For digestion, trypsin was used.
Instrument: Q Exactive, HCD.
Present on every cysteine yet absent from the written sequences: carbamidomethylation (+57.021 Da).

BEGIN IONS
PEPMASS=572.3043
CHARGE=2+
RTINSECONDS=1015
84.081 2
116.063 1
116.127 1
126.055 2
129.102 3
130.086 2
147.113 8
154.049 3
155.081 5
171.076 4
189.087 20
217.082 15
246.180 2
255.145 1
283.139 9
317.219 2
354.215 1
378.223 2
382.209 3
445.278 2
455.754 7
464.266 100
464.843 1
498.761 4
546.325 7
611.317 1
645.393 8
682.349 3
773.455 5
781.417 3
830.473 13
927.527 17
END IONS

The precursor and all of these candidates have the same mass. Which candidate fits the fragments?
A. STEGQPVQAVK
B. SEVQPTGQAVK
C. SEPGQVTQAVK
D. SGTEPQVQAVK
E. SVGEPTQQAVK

C
b and y ions matched: 5 for A, 7 for B, 11 for C, 4 for D and 4 for E.

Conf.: confident
Interpreted peaks:
m/z 84.081: K-NH3 immonium
m/z 129.102: y1-H2O
m/z 130.086: y1-NH3
m/z 147.113: y1
m/z 155.081: PG internal
m/z 189.087: a2
m/z 217.082: b2
m/z 246.180: y2
m/z 283.139: PGQ internal
m/z 317.219: y3
m/z 378.223: y7-H2O++
m/z 382.209: PGQV internal
m/z 445.278: y4
m/z 455.754: y9-NH3++
m/z 464.266: y9++
m/z 546.325: y5
m/z 611.317: PGQVTQ internal
m/z 645.393: y6
m/z 773.455: y7
m/z 830.473: y8
m/z 927.527: y9